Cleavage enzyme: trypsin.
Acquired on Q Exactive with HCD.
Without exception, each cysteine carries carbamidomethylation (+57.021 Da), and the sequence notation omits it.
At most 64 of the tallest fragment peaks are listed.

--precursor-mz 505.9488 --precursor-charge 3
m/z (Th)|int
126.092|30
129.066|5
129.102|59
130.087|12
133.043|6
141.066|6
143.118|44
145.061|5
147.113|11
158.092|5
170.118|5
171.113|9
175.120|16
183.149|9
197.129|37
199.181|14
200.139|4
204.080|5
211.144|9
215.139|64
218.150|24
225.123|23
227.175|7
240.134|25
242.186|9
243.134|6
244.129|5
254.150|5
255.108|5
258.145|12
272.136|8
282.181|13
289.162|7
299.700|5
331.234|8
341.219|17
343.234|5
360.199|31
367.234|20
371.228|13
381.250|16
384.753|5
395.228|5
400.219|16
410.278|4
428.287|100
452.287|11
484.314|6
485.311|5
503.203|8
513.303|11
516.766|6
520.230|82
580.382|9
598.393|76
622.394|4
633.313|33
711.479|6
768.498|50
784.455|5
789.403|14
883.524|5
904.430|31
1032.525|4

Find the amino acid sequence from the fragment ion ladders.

At charge 3+, a precursor m/z of 505.9488 gives a neutral mass of 1514.825 Da.

Starting from water plus a proton (19.018), the y series reads from the C-terminus:
y1 175.120: +156.102 = R
y2 289.162: +114.042 = N
y3 360.199: +71.037 = A
y4 520.230: +160.031 = C(+57.02)
y5 633.313: +113.083 = L/I
y? 789.403: +156.090 = possibly R, or G + V
y? 904.430: +115.027 = a mass that would fit D
y? 1032.525: +128.095 = K
Beyond the last y ion, up to the whole peptide (MH+): 483.31 = a stretch of undetermined residues

Stepping through the b ions from the N-terminus, beginning from a proton (1.007):
b2 145.061: +144.054 = possibly G + S
b3 258.145: +113.084 = L/I
b4 371.228: +113.083 = L/I
b5 484.314: +113.086 = L/I
b? 784.455: +300.141 = possibly H + Y, or N + W
b? 883.524: +99.069 = V

Joining the ladders at b 784.455 and y 789.403: 57.02 = G

The steps fix [gap 144.054]LLLK[gap 115.027]GVLCANR, where a mass stands for residues that they leave open. Any L could be I.

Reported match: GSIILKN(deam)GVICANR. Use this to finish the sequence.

144.054 = GS (calculated 144.053)
115.027 = N(deam) (calculated 115.027)
Whole peptide: calculated 1514.824 Da, measured 1514.825.

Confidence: very high
Fragment assignments:
mz,ion
133.04,imm C(cam)
145.06,b2
158.09,y1-NH3
175.12,y1
240.13,b3-H2O
258.15,b3
272.14,y2-NH3
289.16,y2
343.23,a4
360.20,y3
371.23,b4
400.22,int KN(deam)GV
484.31,b5
503.20,y4-NH3
516.77,y9²⁺
520.23,y4
633.31,y5
784.46,b8
789.40,y7
883.52,b9
904.43,y8
1032.53,y9